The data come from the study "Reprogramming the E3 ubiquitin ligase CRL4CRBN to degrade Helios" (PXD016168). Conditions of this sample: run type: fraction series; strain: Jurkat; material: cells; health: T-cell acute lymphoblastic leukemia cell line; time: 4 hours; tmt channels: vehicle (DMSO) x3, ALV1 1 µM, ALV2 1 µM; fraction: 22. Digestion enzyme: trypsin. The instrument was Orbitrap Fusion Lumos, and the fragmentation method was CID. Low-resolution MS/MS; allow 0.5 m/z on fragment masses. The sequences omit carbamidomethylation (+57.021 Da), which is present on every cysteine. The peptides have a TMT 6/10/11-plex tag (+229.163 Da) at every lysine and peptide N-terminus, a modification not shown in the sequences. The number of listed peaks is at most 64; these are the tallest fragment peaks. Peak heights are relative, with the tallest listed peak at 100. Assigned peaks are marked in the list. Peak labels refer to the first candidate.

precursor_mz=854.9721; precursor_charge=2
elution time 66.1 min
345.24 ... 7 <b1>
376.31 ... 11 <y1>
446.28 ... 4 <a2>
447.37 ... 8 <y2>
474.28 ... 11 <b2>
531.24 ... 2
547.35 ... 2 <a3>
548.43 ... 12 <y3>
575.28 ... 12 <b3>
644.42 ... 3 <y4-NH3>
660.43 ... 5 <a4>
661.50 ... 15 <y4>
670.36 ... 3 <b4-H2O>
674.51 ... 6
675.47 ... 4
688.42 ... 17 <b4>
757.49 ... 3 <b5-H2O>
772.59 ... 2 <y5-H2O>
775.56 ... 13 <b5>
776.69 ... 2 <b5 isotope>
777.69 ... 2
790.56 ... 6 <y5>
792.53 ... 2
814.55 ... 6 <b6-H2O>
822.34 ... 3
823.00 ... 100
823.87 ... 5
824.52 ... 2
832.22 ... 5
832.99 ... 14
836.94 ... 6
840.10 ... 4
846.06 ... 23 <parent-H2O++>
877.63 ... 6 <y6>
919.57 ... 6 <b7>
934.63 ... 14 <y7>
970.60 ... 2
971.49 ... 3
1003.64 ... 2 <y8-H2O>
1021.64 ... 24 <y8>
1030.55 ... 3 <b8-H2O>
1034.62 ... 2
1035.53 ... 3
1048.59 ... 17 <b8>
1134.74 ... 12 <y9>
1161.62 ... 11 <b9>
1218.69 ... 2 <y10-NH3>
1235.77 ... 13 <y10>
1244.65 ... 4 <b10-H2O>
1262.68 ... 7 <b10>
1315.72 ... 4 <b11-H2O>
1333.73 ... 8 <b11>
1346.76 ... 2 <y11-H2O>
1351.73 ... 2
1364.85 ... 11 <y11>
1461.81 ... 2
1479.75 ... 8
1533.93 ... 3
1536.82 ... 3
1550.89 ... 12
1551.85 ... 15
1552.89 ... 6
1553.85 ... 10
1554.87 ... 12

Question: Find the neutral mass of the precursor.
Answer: The expression (m/z − 1.00728) × 2 evaluates to 1707.930 Da.

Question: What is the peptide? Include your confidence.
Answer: DETLSGSELTAK
Certainty: 0.99
Other candidates: none close

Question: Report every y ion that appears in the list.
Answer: y1, y2, y3, y4, y5, y6, y7, y8, y9, y10 and y11.